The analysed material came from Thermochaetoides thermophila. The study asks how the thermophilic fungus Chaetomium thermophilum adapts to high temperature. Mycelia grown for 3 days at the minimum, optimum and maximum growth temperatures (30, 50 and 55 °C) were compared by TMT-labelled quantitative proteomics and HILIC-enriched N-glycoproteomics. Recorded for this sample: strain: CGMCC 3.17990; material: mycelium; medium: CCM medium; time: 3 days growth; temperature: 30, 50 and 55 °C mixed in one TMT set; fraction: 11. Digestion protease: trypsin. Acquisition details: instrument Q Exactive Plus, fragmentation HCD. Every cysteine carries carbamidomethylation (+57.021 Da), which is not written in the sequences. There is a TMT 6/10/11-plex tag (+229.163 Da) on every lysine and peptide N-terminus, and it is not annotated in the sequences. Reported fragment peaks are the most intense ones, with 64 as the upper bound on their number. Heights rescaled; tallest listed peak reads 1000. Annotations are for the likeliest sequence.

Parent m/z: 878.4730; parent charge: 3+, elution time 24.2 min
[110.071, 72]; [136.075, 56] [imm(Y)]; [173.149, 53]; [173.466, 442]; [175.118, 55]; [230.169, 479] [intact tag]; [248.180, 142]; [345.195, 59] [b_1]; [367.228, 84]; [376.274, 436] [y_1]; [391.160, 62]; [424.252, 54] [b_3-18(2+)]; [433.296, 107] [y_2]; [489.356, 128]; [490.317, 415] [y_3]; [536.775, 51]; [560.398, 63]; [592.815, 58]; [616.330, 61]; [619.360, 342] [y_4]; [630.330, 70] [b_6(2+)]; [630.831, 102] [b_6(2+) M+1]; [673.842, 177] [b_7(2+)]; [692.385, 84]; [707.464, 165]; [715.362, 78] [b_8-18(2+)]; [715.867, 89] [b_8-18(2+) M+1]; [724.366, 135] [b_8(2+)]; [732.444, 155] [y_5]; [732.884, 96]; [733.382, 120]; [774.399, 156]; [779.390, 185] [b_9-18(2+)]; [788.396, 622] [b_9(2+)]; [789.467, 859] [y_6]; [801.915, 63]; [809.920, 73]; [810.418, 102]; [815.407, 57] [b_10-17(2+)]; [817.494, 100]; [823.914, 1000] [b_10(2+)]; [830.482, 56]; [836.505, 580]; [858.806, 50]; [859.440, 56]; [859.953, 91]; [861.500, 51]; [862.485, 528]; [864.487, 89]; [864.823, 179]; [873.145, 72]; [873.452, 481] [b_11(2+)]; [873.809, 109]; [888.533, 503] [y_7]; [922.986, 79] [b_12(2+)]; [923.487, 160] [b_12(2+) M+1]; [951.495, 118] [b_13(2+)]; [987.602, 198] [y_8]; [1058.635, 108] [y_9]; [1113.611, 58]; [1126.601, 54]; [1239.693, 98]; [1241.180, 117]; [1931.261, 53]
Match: DKYCSFSTQAVVGLEGGK, confident
Molecular formula: C108[13C]12H192N25[15N]3O35S | Monoisotopic mass: 2632.4139 Da | Precursor mass error: -6.4 ppm | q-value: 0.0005 | Protein: Nucleoporin POM152 (POM152, G0SB44) | Neutral mass: 2632.397 Da | Residues whose order the peaks leave open: K2-F6